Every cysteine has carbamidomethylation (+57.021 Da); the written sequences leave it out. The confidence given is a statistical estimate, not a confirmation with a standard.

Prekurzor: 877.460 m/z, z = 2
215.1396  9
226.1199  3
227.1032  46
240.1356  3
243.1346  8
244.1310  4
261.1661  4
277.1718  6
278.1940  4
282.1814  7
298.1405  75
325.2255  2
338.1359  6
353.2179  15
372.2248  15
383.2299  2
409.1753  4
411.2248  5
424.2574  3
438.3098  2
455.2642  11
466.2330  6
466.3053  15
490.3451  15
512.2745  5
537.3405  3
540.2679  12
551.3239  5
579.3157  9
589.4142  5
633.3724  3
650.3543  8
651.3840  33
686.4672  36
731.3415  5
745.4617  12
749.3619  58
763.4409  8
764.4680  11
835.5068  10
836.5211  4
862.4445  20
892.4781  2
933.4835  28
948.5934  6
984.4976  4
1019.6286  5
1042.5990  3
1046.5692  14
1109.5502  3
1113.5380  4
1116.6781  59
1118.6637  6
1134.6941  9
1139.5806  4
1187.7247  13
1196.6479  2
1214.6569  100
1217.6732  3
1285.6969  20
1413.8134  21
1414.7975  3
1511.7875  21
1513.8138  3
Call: LEPEAPALALPVT[Phospho]PQK 0.99
Explained intensity: 78%
Backbone bonds with an ion: 8 of 15
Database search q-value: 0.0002
Protein match: RNA polymerase II-associated protein 1 (RPAP1, Q9BWH6)
Precursor neutral mass: 1752.905 Da
Assigned peaks:
215.1396  9 (a2)
226.1199  3 (PQ internal)
227.1032  46 (EP internal)
240.1356  3 (APA internal)
243.1346  8 (b2)
244.1310  4 (n/a)
261.1661  4 (n/a)
277.1718  6 (n/a)
278.1940  4 (n/a)
282.1814  7 (PAL internal)
298.1405  75 (PEA internal)
325.2255  2 (n/a)
338.1359  6 (n/a)
353.2179  15 (APAL internal)
372.2248  15 (y3)
383.2299  2 (n/a)
409.1753  4 (n/a)
411.2248  5 (n/a)
424.2574  3 (n/a)
438.3098  2 (n/a)
455.2642  11 (y4-H3PO4)
466.2330  6 (PEAPA internal)
466.3053  15 (PALAL internal)
490.3451  15 (n/a)
512.2745  5 (a5)
537.3405  3 (n/a)
540.2679  12 (b5)
551.3239  5 (n/a)
579.3157  9 (PEAPAL internal)
589.4142  5 (n/a)
633.3724  3 (n/a)
650.3543  8 (n/a)
651.3840  33 (y6-H3PO4)
686.4672  36 (n/a)
731.3415  5 (n/a)
745.4617  12 (n/a)
749.3619  58 (y6)
763.4409  8 (n/a)
764.4680  11 (y7-H3PO4)
835.5068  10 (y8-H3PO4)
836.5211  4 (n/a)
862.4445  20 (y7)
892.4781  2 (b9)
933.4835  28 (y8)
948.5934  6 (y9-H3PO4)
984.4976  4 (n/a)
1019.6286  5 (y10-H3PO4)
1042.5990  3 (n/a)
1046.5692  14 (y9)
1109.5502  3 (n/a)
1113.5380  4 (n/a)
1116.6781  59 (y11-H3PO4)
1118.6637  6 (n/a)
1134.6941  9 (n/a)
1139.5806  4 (n/a)
1187.7247  13 (y12-H3PO4)
1196.6479  2 (y11-H2O)
1214.6569  100 (y11)
1217.6732  3 (n/a)
1285.6969  20 (y12)
1413.8134  21 (y14-H3PO4)
1414.7975  3 (n/a)
1511.7875  21 (y14)
1513.8138  3 (n/a)

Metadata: The sample material stems from Homo sapiens. Proteolysis was carried out with trypsin. The peptides were measured on Q Exactive HF-X. The peak lists were processed by MaxQuant, which moves fragments of known charge to their 1+ m/z.